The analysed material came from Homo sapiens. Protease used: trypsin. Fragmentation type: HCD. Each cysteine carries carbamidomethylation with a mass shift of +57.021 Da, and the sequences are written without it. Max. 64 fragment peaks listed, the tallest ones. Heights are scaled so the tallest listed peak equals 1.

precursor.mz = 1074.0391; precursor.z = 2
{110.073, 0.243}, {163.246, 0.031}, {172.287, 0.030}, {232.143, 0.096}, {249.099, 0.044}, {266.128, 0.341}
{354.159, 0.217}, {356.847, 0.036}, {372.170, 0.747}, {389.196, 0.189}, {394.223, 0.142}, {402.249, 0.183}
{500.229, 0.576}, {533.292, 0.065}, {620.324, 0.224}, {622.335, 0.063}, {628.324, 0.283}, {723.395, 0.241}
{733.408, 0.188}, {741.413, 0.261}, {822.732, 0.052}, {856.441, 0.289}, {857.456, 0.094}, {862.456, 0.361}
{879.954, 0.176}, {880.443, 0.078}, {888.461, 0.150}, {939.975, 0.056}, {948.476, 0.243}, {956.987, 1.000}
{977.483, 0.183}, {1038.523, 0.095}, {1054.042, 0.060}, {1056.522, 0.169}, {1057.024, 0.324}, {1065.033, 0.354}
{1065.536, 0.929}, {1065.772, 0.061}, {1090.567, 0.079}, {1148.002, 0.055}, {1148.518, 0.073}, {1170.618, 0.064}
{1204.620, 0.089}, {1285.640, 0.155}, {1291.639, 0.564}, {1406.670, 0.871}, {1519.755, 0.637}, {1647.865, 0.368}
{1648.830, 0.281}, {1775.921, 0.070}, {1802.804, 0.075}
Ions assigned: 956.987 = y17++ | 1065.536 = parent-NH3++ | 1406.670 = y13 | 372.170 = b3 | 1519.755 = y14 | 500.229 = b4 | 1291.639 = y12 | 1647.865 = y15 | 862.456 = y8 | 1065.033 = parent-H2O++ | 266.128 = int HQ | 856.441 = b7 | 628.324 = b5 | 741.413 = b6 | 110.073 = imm(H) | 948.476 = y17-NH3++ | 723.395 = b6-H2O | 620.324 = y6 | 354.159 = b3-H2O | 733.408 = y7 | 977.483 = y9 | 402.249 = y4 | 879.954 = y16-NH3++ | 1285.640 = b11 | 888.461 = y16++ | 394.223 = int HQK | 232.143 = y2 | 1038.523 = y18++ | 1204.620 = y11 | 1090.567 = y10 | 1775.921 = y16 | 533.292 = y5
Sequence: AYHQKIDSNLDELSMGLGR
Probability correct: 0.99
Chemical formula: C91H147N27O31S | Intensity explained: 85% | Protein: Synaptosomal-associated protein 29 (SNAP29, O95721) | Organism: Homo sapiens | Observed mass: 2146.064 Da | Residues whose order the peaks leave open: G16-L17, G18-R19